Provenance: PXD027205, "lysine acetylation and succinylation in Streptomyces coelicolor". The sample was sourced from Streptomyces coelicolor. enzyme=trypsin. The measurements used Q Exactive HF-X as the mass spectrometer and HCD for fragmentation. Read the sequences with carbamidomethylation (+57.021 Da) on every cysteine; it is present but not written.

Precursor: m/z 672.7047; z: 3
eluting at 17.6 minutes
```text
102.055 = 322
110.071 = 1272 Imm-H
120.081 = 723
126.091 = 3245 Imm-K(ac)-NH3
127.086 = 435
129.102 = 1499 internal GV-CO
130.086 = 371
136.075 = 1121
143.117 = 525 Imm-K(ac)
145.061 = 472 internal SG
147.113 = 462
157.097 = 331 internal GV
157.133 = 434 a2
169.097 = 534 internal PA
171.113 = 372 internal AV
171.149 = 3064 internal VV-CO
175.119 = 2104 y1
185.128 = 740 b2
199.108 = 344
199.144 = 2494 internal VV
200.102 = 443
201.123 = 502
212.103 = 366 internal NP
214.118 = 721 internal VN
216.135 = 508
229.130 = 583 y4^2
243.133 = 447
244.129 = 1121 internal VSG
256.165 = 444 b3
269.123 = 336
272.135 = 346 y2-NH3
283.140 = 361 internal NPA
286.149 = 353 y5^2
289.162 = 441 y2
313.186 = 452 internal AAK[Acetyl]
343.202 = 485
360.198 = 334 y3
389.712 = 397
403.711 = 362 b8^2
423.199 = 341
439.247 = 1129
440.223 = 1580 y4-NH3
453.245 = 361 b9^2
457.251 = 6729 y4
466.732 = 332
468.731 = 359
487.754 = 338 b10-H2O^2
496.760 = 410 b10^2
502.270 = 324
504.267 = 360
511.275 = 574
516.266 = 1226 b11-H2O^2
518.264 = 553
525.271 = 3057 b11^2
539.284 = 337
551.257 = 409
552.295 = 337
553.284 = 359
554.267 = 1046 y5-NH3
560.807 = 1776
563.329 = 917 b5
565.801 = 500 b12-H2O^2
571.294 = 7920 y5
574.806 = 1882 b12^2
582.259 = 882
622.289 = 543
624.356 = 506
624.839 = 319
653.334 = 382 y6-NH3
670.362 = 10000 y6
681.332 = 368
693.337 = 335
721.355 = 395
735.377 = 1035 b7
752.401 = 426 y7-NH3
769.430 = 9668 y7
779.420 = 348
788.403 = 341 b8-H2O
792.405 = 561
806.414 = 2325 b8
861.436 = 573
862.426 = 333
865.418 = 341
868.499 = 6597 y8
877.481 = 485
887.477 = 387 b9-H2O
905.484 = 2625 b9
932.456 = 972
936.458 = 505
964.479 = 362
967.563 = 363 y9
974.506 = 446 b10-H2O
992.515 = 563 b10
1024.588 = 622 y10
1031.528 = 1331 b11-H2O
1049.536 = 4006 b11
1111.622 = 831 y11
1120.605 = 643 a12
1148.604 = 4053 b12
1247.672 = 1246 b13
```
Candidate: LAAK[Acetyl]HGDAVSGVVVVNPANR - very strong, 99%
Elemental formula: C87H146N28O27
Monoisotopic mass: 2015.0912 Da
Precursor error: +0.5 ppm
Intensity explained: 82%
Bond coverage: 16 of 19
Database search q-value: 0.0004
From protein: Esterase/lipase (SCO2123, Q9S2M1)
Residues: 102-121
Measured neutral mass: 2015.092 Da